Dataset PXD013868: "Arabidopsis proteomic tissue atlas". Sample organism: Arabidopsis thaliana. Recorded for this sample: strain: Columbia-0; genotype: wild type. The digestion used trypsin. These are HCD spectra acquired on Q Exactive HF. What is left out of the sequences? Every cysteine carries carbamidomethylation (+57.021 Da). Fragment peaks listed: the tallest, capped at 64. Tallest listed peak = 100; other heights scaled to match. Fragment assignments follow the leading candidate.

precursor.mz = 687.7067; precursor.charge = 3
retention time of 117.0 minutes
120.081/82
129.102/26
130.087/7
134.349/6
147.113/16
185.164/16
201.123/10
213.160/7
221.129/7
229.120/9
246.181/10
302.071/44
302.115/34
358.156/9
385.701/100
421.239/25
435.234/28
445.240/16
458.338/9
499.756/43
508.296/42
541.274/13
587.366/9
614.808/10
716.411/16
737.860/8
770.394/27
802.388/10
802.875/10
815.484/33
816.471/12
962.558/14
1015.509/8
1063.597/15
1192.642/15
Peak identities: 385.70 (b6++), 120.08 (Imm-F), 499.76 (b8++), 508.30 (b4+), 815.48 (y7+), 435.23 (b7++), 770.39 (b6+), 129.10 (y1-H2O+), 147.11 (y1+), 716.41 (y6+), 185.16 (int(VL-CO)), 1063.60 (y9+), 1192.64 (y10+), 962.56 (y8+), 541.27 (b9-H2O++), 201.12 (int(VE-CO)), 614.81 (b10-H2O++), 246.18 (y2+), 802.39 (b13++), 458.34 (y4+), 587.37 (y5+), 229.12 (int(VE)), 737.86 (b12++), 213.16 (int(VL)), 130.09 (y1-NH3+)
Best candidate: RLTHFDVETFVEEVLVK
Posterior probability: 99%
Formula: C95H149N23O28 | Calculated monoisotopic mass: 2060.0942 Da | Error: +2.0 ppm | Cleavages seen: 11 of 16 | Precursor neutral mass: 2060.098 Da | Stretches of unproven order: R1-H4, F5-D6, V14-L15